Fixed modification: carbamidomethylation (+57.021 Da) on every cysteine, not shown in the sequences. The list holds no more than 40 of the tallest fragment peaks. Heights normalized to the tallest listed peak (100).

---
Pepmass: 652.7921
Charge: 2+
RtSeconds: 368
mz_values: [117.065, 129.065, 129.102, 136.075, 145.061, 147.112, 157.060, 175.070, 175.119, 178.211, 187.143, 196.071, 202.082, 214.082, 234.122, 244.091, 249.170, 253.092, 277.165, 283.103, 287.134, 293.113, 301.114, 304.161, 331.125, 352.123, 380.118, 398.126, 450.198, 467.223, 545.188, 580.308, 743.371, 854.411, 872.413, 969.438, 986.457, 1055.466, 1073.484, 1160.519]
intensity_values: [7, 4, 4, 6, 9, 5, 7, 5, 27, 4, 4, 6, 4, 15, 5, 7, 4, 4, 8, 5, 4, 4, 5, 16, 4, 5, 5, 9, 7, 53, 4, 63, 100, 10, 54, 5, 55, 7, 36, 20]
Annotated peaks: {"175.12": "y1", "304.16": "y2", "467.22": "y3", "580.31": "y4", "743.37": "y5", "872.41": "y6", "986.46": "y7", "1073.48": "y8", "1160.52": "y9", "145.06": "b2", "287.13": "y2-NH3", "450.20": "y3-NH3", "854.41": "y6-H2O", "969.44": "y7-NH3", "214.08": "b3-H2O", "301.11": "b4-H2O", "545.19": "b6-NH3", "117.07": "a2", "157.06": "internal-SS-H2O", "175.07": "internal-SS", "202.08": "internal-SN", "244.09": "internal-NE", "293.11": "internal-EY", "331.13": "internal-SNE", "136.08": "immonium Y"}
Hits:
* GSSSNEYLYER (high, 99%)
Formula: C55H81N15O22 | Precursor mass error: +1.2 ppm | Matched intensity: 87% | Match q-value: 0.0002 | Stretches of unproven order: G1-S2

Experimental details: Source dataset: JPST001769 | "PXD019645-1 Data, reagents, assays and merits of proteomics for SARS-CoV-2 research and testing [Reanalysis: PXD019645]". Cell line proteomes, likely fractionated for deep coverage and in part stable isotope labelled; LC-MS/MS on Orbitrap Fusion Lumos; reprocessed with MaxQuant. Digested with trypsin. What were the spectra measured on? Orbitrap Fusion Lumos.